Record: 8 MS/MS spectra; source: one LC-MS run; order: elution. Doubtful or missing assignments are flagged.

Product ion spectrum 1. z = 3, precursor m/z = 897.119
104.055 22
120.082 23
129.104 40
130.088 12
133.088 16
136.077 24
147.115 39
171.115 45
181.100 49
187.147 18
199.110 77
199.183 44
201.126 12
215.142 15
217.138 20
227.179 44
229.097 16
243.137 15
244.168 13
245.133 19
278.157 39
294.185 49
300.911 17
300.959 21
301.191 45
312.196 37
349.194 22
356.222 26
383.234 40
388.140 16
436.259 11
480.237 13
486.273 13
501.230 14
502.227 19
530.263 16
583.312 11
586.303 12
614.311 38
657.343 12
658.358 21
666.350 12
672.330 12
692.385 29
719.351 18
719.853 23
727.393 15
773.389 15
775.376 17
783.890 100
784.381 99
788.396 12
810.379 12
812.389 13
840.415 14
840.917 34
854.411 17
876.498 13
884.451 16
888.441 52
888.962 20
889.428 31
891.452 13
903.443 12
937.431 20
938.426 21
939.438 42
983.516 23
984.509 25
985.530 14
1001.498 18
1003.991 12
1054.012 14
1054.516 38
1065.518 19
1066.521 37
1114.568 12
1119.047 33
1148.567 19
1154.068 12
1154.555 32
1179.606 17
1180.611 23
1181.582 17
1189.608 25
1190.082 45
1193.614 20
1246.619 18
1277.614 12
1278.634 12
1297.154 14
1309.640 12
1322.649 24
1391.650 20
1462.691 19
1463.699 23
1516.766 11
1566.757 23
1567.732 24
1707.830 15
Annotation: y1 (147.115); y2 (244.168); y3 (301.191); y5 (530.263); y6 (658.358); y7 (773.389); y9 (1001.498); y10 (1148.567); y11 (1277.614); y12 (1391.650); y13 (1462.691); y14^2 (788.396); y16^2 (903.443); y19^2 (1054.012); y21^2 (1154.068); b2 (199.110); b3 (312.196); b4 (383.234); b6 (583.312); b9 (884.451); b10 (983.516); b11 (1114.568); y1-18 (129.104); y1-17 (130.088); b2-18 (181.100); b3-18 (294.185); b5-18 (436.259); b7-18 (666.350); a2 (171.115); p-17^3 (891.452); Imm-M (104.055); Imm-F (120.082); y13 isotope (1463.699)
Plausible peptides:
1. PTIAAETEAVMLANEFIDDKNDGPK [0.99]
Elemental formula: C116H185N29O42S
Matched intensity: 33%
Bonds covered: 18 of 24
Residues the ladder does not order: P1-T2, A5-E6, T7-A9, I17-D18, N21-D22

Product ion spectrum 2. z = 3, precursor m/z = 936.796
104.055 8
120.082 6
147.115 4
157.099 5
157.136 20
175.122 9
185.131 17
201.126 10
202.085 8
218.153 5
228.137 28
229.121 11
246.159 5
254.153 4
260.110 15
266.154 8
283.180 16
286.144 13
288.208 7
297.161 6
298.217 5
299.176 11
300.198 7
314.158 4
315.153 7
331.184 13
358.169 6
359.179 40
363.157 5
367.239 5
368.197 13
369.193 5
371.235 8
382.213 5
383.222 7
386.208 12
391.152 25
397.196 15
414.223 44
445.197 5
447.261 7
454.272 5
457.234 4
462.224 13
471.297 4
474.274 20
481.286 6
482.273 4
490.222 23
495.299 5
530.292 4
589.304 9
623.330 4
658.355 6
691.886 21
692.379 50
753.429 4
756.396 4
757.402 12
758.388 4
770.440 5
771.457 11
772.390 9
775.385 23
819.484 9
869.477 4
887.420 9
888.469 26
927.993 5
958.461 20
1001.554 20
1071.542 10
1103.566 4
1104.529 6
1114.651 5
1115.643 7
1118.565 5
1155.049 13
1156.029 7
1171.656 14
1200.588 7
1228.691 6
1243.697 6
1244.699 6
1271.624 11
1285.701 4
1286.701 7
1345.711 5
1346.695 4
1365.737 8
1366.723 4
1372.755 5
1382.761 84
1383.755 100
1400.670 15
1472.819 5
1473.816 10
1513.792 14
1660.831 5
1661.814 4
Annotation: y1 (175.122); y2 (246.159); y3 (383.222); y4 (530.292); y5 (658.355); y6 (772.390); y7 (887.420); y8 (958.461); y9 (1071.542); y10 (1200.588); y11 (1271.624); y12 (1400.670); y14 (1660.831); y19^2 (1104.529); y20^2 (1155.049); b2 (185.131); b3 (299.176); b4 (386.208); b4-18 (368.197); b5-18 (481.286); b5-17 (482.273); a2 (157.136); Imm-M (104.055); Imm-F (120.082)
Plausible peptides:
1. ALNSLTTDEMAFIEAEIADNQFHAR as its M+1 isotope [0.99]
Elemental formula: C121H187N33O42S
Matched intensity: 20%
Bonds covered: 18 of 24
Residues the ladder does not order: A1-L2, T7-A11, F12-I13

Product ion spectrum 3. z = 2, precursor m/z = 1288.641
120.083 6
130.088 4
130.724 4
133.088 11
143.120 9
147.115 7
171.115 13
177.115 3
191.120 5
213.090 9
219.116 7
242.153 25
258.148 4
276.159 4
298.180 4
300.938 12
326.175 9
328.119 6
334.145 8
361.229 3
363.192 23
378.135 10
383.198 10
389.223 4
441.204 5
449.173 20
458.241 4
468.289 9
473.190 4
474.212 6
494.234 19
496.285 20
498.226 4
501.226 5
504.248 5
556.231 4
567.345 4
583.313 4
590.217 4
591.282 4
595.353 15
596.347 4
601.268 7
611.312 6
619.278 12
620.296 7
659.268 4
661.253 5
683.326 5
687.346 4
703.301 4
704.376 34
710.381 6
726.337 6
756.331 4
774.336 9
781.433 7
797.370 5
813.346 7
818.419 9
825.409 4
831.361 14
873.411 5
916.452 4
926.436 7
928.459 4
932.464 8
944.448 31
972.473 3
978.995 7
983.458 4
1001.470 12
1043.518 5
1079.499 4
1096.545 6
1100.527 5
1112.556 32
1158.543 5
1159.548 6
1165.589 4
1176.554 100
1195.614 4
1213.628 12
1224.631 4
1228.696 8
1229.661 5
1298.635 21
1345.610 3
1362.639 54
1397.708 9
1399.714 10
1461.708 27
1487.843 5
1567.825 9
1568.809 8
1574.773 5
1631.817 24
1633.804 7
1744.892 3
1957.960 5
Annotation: y1 (147.115); y2 (276.159); y3 (363.192); y4 (494.234); y6 (704.376); y7 (818.419); y8 (932.464); y9 (1079.499); y10 (1176.554); y11 (1362.639); y12 (1461.708); y14 (1631.817); y15 (1744.892); y17^2 (978.995); b2 (171.115); b3 (242.153); b4 (389.223); b5 (504.248); b6 (619.278); b8 (831.361); b9 (944.448); b10 (1001.470); b12 (1213.628); b13 (1399.714); y1-17 (130.088); y2-18 (258.148); y6-17 (687.346); y10-64 (1112.556); y10-18 (1158.543); y11-64 (1298.635); y11-17 (1345.610); y12-64 (1397.708); b6-18 (601.268); b8-18 (813.346); b9-18 (926.436); b10-18 (983.458); b11-18 (1096.545); b12-18 (1195.614); a2 (143.120); a4 (361.229); a6 (591.282); a9 (916.452); AF-28 internal (191.120); DP internal (213.090); AF internal (219.116); PDI internal (326.175); DDP internal (328.119); AFD internal (334.145); FDD internal (378.135); PDIG internal (383.198); DPDI internal (441.204); AFDD internal (449.173); PM[+15.9949]NN internal (473.190); PDIGI internal (496.285); PDIGIV internal (595.353); PM[+15.9949]NNPI internal (683.326); Imm-F (120.083); y10-18 isotope (1159.548)
Plausible peptides:
1. GIAFDDPDIGIVWPM[+15.9949]NNPIMSEK as its M+1 isotope [0.99]
Elemental formula: C115H175N27O36S2
Matched intensity: 76%
Bonds covered: 19 of 22
Residues the ladder does not order: G1-I2, P7-D8, P18-I19

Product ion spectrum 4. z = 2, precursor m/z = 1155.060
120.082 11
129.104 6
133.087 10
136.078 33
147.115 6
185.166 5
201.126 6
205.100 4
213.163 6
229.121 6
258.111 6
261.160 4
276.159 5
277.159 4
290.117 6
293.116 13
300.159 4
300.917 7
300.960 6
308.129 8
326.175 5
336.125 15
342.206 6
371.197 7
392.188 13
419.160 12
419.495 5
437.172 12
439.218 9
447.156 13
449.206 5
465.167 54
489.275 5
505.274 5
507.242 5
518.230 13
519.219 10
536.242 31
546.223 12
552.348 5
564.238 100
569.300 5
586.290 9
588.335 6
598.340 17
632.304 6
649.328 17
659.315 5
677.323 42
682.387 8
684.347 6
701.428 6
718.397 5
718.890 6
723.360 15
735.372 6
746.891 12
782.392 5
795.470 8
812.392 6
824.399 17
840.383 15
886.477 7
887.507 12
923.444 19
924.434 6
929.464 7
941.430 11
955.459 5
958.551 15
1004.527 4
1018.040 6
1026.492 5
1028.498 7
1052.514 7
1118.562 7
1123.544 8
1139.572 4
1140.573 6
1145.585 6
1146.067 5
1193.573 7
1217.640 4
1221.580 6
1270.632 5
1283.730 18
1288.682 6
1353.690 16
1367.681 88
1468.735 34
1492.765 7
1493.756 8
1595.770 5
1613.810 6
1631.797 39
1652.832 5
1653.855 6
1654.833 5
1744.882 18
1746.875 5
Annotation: y1 (147.115); y2 (276.159); y3 (439.218); y4 (586.290); y5 (723.360); y6 (824.399); y8 (1052.514); y9 (1123.544); y10 (1270.632); y11 (1367.681); y11^2 (684.347); y12 (1468.735); y13 (1631.797); y14 (1744.882); b3 (336.125); b4 (465.167); b5 (564.238); b6 (677.323); b7 (840.383); b8 (941.430); y1-18 (129.104); y13-18 (1613.810); b4-18 (447.156); b5-18 (546.223); b6-18 (659.315); b8-18 (923.444); a3 (308.129); a4 (437.172); a5 (536.242); a6 (649.328); a7 (812.392); p-17^2 (1146.067); VI-28 internal (185.166); VT internal (201.126); VI internal (213.163); EV internal (229.121); IY internal (277.159); YE internal (293.116); AEV internal (300.159); EVI internal (342.206); YEV internal (392.188); GYEV internal (449.206); YEVI internal (505.274); Imm-F (120.082); Imm-Y (136.078)
Plausible peptides:
1. N[+0.9840]GYEVIYTPFAEVTHFYEK as its M+1 isotope [0.90]
Elemental formula: C110H150N22O33
Matched intensity: 66%
Bonds covered: 15 of 18
Residues the ladder does not order: N1-Y3, E12-V13

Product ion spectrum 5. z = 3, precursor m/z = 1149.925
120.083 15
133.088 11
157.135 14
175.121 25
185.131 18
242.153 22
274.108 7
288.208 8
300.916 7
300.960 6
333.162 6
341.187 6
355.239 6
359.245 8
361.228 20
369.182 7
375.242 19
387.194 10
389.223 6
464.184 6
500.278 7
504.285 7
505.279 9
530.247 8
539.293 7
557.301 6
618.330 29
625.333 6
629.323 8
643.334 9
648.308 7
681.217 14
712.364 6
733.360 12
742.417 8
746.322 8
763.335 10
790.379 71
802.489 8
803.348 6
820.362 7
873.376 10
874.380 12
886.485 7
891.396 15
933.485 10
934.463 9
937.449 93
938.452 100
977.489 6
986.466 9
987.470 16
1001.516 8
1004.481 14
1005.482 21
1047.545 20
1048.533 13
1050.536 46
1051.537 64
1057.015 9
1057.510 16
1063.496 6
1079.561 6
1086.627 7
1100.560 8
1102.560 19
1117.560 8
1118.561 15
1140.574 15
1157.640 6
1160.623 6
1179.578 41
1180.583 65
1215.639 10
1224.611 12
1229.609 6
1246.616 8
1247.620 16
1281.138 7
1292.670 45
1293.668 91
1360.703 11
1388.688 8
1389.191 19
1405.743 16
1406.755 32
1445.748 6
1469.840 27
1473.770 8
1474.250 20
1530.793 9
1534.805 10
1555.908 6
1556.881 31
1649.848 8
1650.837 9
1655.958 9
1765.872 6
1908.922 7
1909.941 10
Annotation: y1 (175.121); y2 (288.208); y3 (359.245); y8 (886.485); y9 (1001.516); y10 (1102.560); y11 (1215.639); y22^2 (1224.611); y25^2 (1389.191); y26^2 (1445.748); y27^2 (1474.250); y28^2 (1530.793); b3 (274.108); b4 (387.194); b5 (500.278); b6 (557.301); b24^2 (1281.138); y31-17^2 (1650.837); b4-18 (369.182); b6-18 (539.293)
Plausible peptides:
1. ESGLLGLSEISSDMRDLEVAQ[+0.9840]LTDDNANIALR as its M+1 isotope [0.55]
2. ESGLLGLSEISSDMRDLEVAQLTDDNANIALR as its M+2 isotope [0.30]
Either deamidation, or the instrument picked a heavier isotope.

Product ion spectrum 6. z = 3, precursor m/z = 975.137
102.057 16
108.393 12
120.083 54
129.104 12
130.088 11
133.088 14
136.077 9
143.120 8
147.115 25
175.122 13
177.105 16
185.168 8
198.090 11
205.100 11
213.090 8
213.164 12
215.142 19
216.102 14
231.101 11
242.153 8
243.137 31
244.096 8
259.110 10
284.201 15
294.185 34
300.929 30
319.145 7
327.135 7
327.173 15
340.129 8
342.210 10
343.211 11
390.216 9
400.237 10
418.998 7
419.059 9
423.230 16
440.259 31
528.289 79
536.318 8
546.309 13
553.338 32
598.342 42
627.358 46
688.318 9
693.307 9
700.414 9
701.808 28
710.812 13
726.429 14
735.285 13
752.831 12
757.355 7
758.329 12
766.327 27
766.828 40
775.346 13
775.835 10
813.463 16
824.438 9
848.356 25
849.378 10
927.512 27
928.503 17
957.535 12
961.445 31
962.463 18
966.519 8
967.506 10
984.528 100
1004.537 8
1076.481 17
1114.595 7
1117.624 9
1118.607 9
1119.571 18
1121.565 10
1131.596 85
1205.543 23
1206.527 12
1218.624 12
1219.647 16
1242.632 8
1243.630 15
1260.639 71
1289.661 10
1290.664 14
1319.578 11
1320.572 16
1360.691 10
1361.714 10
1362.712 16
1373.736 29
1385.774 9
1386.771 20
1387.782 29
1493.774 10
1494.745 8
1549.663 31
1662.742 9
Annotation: y1 (147.115); y2 (294.185); y4 (528.289); y5 (627.358); y6 (726.429); y7 (813.463); y8 (927.512); y9 (984.528); y10 (1131.596); y11 (1260.639); y12 (1373.736); b2 (205.100); b6 (735.285); b8 (961.445); b9 (1076.481); b11 (1319.578); b12^2 (710.812); b13 (1549.663); b13^2 (775.346); b14 (1662.742); y1-18 (129.104); y1-17 (130.088); y9-18 (966.519); y9-17 (967.506); y11-18 (1242.632); y11-17 (1243.630); b12-18^2 (701.808); b13-18^2 (766.327); b13-17^2 (766.828); a2 (177.105); NT-18 internal (198.090); TE-18 internal (213.090); EI-28 internal (215.142); NT internal (216.102); TE internal (231.101); EI internal (243.137); EN internal (244.096); FGN internal (319.145); Imm-E (102.057); Imm-F (120.083); Imm-Y (136.077); b11 isotope (1320.572)
Plausible peptides:
1. GFDDYHIIDENTEIEFGNSVVSFFK as its M+1 isotope [0.99]
Elemental formula: C134H188N30O44
Matched intensity: 58%
Bonds covered: 17 of 24
Residues the ladder does not order: G1-F2, D3-H6, E10-N11, S22-F23

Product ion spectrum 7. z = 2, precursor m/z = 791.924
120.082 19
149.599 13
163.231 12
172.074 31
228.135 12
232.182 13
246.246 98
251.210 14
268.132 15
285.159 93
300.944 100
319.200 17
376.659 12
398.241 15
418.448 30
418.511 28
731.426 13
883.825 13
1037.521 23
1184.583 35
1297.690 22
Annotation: y3 (319.200); y9 (1037.521); y10 (1184.583); y11 (1297.690); b2 (172.074); b3 (285.159); b4 (398.241); b3-17 (268.132); Imm-F (120.082)
Plausible peptides:
1. NGLLFEDLFDVATK as its M+1 isotope [0.90]
Elemental formula: C73H112N16O23
Matched intensity: 43%
Bonds covered: 5 of 13
Residues the ladder does not order: N1-G2, E6-V11, A12-K14

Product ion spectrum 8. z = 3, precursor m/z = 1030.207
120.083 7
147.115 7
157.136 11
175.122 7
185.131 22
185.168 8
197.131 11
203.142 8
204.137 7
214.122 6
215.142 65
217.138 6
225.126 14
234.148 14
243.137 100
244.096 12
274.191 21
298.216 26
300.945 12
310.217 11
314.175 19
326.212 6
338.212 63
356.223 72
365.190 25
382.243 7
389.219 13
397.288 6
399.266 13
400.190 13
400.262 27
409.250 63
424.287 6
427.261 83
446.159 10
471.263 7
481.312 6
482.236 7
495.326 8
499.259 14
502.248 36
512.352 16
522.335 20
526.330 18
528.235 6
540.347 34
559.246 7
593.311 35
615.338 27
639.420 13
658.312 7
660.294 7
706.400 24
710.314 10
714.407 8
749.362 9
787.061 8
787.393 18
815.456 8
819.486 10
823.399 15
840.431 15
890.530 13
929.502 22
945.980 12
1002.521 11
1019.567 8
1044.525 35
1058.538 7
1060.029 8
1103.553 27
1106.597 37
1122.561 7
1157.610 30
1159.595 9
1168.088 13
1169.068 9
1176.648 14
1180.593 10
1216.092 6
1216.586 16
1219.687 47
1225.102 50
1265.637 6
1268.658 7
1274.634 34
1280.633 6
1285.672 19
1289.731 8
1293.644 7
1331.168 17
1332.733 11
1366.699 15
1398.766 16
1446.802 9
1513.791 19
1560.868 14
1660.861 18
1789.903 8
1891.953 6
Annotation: y1 (147.115); y2 (234.148); y3 (365.190); y4 (502.248); y5 (615.338); y6 (714.407); y7 (815.456); y8 (929.502); y9 (1044.525); y10 (1157.610); y11 (1285.672); y12 (1398.766); y13 (1513.791); y14 (1660.861); y15 (1789.903); y16^2 (945.980); y17^2 (1002.521); y18^2 (1060.029); y19^2 (1103.553); y21^2 (1225.102); y22^2 (1274.634); y23^2 (1331.168); y24^2 (1366.699); b2 (243.137); b3 (356.223); b4 (427.261); b5 (540.347); b6 (639.420); y11-17 (1268.658); y21-18^2 (1216.092); y21-17^2 (1216.586); y22-18^2 (1265.637); b2-18 (225.126); b3-18 (338.212); b4-18 (409.250); b5-18 (522.335); a2 (215.142); a4 (399.266); a5 (512.352); LA-28 internal (157.136); LA internal (185.131); VN internal (214.122); NE internal (244.096); LLA internal (298.216); LALV internal (397.288); NESD internal (446.159); Imm-F (120.083)
Plausible peptides:
1. ELLALVNESDLTEFDLQIDNTVLHMSK as its M+1 isotope [0.99]
Elemental formula: C135H219N33O47S
Matched intensity: 64%
Bonds covered: 24 of 26
Residues the ladder does not order: E1-L2, N7-E8

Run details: Conditions of this sample: material: bacterial cells; medium: meat simulation medium; time: exponential growth phase. Enzymatic digestion was performed using trypsin. The mass spectrometer used was Q Exactive HF-X, with HCD as the fragmentation method.